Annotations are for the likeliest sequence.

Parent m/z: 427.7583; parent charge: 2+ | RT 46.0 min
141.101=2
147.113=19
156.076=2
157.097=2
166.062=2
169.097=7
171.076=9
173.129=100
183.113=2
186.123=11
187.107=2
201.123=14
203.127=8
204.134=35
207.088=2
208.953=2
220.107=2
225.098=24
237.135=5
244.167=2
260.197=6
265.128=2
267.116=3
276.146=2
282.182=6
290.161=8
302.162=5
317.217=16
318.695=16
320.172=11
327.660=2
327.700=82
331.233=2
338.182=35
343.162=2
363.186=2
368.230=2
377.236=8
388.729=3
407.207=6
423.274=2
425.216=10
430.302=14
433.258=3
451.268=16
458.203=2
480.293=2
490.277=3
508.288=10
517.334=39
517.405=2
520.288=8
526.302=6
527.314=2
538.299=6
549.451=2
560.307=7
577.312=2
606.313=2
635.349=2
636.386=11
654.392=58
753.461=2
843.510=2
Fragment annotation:
147.113,y1
173.129,a2
183.113,b2-18
186.123,y2-18
187.107,y2-17
201.123,b2
204.134,y2
207.088,int. HS-18
225.098,int. HS
237.135,int. VH
317.217,y3
318.695,y6-18^2
320.172,b3-18
327.700,y6^2
338.182,b3
368.230,y7-18^2
377.236,y7^2
407.207,b4-18
425.216,b4
430.302,y4
451.268,int. HSLL
517.334,y5
520.288,b5-18
538.299,b5
636.386,y6-18
654.392,y6
753.461,y7
Top candidate: TVHSLLGK [firm]
PTMs: none; Elemental formula: C38H67N11O11; Calculated monoisotopic mass: 853.5022 Da; Error: -0.1 ppm; Bond coverage: 7 of 7; Protein: CTP synthase (pyrG, Q6MPP0); Precursor neutral mass: 853.502 Da

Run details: Whole cell extracts or sucrose-gradient fractions digested with LysC/trypsin (iST PreOmics kit); nano-LC C18 with DMSO/formic acid gradients; data-dependent positive mode on Q Exactive (HCD) or LTQ Orbitrap Velos (CID); MaxQuant label-free quantification. The sample: organism: Bdellovibrio bacteriovorus; material: cells; extract: whole cell extract; method: Q Exactive, HCD, 120 min gradient. Proteins were subjected to digestion with trypsin. Acquired with HCD fragmentation.